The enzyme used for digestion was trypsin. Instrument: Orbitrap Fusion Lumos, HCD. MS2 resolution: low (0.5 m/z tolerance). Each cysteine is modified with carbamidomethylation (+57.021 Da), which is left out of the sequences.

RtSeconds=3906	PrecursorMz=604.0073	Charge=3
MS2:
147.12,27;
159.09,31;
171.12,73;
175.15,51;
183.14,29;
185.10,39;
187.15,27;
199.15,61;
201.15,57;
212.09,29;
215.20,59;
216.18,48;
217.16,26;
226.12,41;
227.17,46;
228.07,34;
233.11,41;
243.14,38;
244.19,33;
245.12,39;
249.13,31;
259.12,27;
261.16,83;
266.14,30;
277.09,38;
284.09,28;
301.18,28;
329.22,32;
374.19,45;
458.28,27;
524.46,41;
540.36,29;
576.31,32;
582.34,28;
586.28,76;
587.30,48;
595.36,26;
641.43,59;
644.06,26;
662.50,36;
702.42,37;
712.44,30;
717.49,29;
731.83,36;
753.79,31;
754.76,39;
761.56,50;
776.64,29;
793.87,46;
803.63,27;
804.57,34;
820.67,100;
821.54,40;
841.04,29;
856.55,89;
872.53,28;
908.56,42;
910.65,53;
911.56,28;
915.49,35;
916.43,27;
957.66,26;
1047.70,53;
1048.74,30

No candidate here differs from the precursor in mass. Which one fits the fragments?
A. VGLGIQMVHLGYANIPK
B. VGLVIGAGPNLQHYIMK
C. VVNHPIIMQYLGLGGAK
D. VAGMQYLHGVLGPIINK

(D)
A count of matched b and y ions gives 4 for A, 1 for B, 4 for C and 15 for D.

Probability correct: 99%
Peak assignments: 147.12 is y1; 171.12 is b2; 243.14 is y2-H2O; 261.16 is y2; 374.19 is y3; 524.46 is y10++; 641.43 is y6; 662.50 is b13++ or y12++; 820.67 is y15++; 910.65 is y9; 911.56 is y9 M+1; 1047.70 is y10; 1048.74 is y10 M+1